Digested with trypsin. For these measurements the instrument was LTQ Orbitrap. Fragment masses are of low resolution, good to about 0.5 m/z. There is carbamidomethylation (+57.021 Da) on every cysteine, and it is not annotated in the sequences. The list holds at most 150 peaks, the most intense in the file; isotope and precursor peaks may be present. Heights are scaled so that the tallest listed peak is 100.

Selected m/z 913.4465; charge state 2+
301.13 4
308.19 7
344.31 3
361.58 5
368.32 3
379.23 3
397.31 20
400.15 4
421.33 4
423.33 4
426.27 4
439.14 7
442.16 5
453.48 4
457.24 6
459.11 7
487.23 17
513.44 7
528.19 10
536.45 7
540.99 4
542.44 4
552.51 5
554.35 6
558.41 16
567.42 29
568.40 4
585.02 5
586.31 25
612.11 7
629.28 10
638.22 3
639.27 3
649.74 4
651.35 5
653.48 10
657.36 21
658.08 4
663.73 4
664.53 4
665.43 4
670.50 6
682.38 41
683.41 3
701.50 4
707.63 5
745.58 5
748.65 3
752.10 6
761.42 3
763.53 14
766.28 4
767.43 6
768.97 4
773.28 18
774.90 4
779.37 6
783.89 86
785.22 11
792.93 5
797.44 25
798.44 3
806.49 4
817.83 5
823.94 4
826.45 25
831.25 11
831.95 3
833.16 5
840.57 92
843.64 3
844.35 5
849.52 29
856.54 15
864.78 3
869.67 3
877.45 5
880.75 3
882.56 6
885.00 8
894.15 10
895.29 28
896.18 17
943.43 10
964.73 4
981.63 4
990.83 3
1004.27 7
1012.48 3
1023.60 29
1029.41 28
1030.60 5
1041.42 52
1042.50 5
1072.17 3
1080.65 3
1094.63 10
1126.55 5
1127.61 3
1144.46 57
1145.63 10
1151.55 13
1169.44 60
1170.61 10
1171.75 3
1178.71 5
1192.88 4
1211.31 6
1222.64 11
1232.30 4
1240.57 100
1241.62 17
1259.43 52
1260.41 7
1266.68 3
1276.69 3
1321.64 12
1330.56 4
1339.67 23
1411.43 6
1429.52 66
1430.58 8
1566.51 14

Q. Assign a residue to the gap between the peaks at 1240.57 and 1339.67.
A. For a gap of 99.10, the match is valine (V), with residue mass 99.07.

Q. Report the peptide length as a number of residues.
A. Peptide length = 16 residues.

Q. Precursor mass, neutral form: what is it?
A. 1824.878 Da, which is the difference m/z − 1.00728 multiplied by 2.

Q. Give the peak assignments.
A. 301.13: b3, 379.23: y3-H2O, 397.31: y3, 459.11: a4, 487.23: b4, 567.42: y5, 586.31: b5, 629.28: a6, 639.27: b6-H2O, 657.36: b6, 682.38: y6, 683.41: y6 M+1, 763.53: y13^2+, 767.43: b7-H2O, 779.37: y7-H2O, 783.89: b14^2+, 797.44: y7, 798.44: y7 M+1, 840.57: b15^2+, 856.54: y14^2+, 885.00: y15^2+, 1012.48: b9-NH3, 1029.41: b9, 1030.60: b9 M+1, 1041.42: y9, 1042.50: y9 M+1, 1126.55: b10-H2O, 1144.46: b10, 1145.63: b10 M+1, 1151.55: y10-H2O, 1169.44: y10, 1170.61: y10 M+1, 1222.64: y11-H2O, 1240.57: y11, 1241.62: y11 M+1, 1259.43: b11, 1260.41: b11 M+1, 1321.64: y12-H2O, 1330.56: b12, 1339.67: y12, 1429.52: b13, 1430.58: b13 M+1

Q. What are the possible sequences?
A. GGWWVAKEDDDAVHLK
Assignment confidence: very high

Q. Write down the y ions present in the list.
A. y3, y5, y6, y7, y9, y10, y11, y12, y13, y14 and y15.

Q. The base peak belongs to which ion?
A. It is y11 at m/z 1240.57: the last 11 residues (AKEDDDAVHLK), charge 1+.

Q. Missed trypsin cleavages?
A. It contains 1, located after K7.

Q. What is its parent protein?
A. 26.2 kDa heat shock protein, mitochondrial (HSP26.2, Q67X83), residues 146 to 161 (shared; other genes: 2).